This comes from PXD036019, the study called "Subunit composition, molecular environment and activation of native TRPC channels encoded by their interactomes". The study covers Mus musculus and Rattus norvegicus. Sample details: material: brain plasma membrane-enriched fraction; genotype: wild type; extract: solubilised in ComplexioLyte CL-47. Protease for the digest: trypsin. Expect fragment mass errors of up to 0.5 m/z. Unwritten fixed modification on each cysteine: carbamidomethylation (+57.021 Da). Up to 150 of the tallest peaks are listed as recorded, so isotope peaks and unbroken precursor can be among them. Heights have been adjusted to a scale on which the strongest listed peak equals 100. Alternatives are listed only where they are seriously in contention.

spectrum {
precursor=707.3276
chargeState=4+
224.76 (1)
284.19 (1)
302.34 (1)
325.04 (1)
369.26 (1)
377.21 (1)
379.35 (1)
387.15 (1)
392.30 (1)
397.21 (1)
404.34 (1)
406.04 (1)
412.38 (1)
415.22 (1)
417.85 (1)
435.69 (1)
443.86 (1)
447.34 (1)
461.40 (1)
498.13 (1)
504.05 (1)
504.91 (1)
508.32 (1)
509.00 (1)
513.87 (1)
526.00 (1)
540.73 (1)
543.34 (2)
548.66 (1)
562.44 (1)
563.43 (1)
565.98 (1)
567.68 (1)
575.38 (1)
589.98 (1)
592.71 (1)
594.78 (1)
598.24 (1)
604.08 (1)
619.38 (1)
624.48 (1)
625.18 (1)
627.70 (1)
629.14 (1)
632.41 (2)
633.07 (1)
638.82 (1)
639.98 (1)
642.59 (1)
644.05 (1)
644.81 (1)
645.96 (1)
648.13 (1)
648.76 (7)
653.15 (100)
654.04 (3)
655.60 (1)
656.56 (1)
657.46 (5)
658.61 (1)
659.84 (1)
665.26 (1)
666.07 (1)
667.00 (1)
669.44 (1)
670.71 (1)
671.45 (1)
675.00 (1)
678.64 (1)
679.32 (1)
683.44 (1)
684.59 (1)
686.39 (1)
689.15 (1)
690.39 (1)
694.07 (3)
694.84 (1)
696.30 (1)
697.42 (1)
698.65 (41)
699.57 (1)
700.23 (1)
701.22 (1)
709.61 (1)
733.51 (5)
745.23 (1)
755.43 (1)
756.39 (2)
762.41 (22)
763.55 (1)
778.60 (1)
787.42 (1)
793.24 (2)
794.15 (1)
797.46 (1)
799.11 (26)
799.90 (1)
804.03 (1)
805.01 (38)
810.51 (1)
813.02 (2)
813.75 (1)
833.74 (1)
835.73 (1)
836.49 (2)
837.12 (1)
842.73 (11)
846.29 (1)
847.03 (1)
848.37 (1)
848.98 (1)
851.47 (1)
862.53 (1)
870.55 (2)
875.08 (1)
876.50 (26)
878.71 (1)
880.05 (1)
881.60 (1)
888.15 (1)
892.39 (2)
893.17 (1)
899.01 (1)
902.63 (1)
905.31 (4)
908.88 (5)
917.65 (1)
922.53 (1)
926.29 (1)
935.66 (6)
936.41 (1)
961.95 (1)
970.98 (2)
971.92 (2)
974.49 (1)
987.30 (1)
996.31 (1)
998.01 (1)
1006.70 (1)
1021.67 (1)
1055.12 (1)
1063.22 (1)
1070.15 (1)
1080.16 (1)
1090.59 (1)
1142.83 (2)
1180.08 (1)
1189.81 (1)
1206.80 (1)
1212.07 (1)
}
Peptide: LSTIQSANAASSADSDEKSQSEGN[Deamidated]GKDK
Conf.: leaning, 70%
Not ruled out: LSTIQSANAASSADSDEKSQ[Deamidated]SEGNGKDK (doubtful, 5%)
Positional isomers that this scan does not fully resolve.
Neutral mass: 2825.281 Da
Ion assignments under the best match: b15-H2O++ at 694.07; y23+++ at 762.41; y24-H2O+++ or y24-NH3+++ at 799.11; y24+++ at 805.01; y25+++ at 842.73; y26+++ at 876.50; y27+++ at 905.31; y18++ at 935.66